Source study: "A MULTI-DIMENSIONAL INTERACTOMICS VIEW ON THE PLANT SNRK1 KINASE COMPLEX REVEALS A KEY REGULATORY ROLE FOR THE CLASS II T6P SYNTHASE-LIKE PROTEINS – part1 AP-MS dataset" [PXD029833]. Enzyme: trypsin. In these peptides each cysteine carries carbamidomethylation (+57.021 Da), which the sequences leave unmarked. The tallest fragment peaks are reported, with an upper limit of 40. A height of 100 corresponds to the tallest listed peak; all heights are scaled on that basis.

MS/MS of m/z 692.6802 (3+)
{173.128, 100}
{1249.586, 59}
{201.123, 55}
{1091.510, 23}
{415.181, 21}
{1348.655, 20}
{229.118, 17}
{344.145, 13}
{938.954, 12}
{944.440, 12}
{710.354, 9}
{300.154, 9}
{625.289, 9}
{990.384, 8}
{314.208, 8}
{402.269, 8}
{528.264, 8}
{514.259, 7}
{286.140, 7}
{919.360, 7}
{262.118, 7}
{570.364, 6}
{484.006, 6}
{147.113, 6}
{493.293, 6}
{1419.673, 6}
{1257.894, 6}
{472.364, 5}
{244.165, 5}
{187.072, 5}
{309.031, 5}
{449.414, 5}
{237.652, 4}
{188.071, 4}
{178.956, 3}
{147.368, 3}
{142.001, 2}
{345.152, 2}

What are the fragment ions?
| m/z | ion |
|---|---|
| 147.113 | y1 |
| 173.128 | a2 |
| 187.072 | internal-DA |
| 201.123 | b2 |
| 229.118 | internal-LD |
| 262.118 | internal-FN |
| 286.140 | internal-DAV |
| 300.154 | internal-IDA |
| 314.208 | b3 |
| 344.145 | internal-DID |
| 402.269 | y4 |
| 415.181 | internal-DIDA |
| 625.289 | y11²⁺ |
| 710.354 | y13²⁺ |
| 944.440 | y8 |
| 1091.510 | y9 |
| 1249.586 | y11 |
| 1348.655 | y12 |
| 1419.673 | y13 |

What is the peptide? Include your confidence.
TVLDIDAVGTFNMCHAALK
Estimated probability: 99%

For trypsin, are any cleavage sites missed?
No.